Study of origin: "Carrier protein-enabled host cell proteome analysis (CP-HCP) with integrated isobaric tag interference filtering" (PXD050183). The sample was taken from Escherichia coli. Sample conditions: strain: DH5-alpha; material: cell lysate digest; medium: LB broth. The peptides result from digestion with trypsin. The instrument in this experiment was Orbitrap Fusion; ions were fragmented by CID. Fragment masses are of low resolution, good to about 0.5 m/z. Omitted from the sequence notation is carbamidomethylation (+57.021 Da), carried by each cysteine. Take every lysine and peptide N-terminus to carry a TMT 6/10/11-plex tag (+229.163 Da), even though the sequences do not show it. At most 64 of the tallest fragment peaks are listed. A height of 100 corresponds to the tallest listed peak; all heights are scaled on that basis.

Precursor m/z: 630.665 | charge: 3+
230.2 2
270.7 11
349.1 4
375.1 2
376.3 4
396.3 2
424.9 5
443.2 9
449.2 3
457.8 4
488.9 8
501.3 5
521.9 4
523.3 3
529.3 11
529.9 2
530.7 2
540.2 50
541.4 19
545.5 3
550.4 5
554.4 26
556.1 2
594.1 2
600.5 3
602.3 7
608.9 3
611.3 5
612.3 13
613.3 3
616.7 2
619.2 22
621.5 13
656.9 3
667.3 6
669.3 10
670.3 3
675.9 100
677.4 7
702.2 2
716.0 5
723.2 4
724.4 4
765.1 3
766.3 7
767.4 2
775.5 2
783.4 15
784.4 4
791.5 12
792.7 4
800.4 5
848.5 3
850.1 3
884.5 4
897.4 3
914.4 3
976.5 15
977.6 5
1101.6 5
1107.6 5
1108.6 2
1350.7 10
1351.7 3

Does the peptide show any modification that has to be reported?
Nope.

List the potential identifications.
* VSLVYGQMNEPPGNR [99%]

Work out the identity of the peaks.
{"443.2": "y4", "540.2": "y5", "270.7": "y5++", "669.3": "y6", "783.4": "y7", "914.4": "y8", "457.8": "y8++", "521.9": "y9++", "550.4": "y10++", "529.3": "b3", "791.5": "b5", "848.5": "b6", "976.5": "b7", "488.9": "b7++", "1107.6": "b8", "554.4": "b8++", "1350.7": "b10", "675.9": "b10++", "724.4": "b11++", "766.3": "y7-NH3", "897.4": "y8-NH3", "602.3": "b9-H2O++", "501.3": "a3", "541.4": "y5 13C", "670.3": "y6 13C", "767.4": "y7-NH3 13C", "784.4": "y7 13C", "977.6": "b7 13C", "1108.6": "b8 13C", "1351.7": "b10 13C"}

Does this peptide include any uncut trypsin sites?
None were missed.

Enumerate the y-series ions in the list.
y4, y5, y6, y7, y8, y9 and y10.

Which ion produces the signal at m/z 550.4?
Identity of m/z 550.4: y10++ - the last 10 residues (GQMNEPPGNR), charge 2+.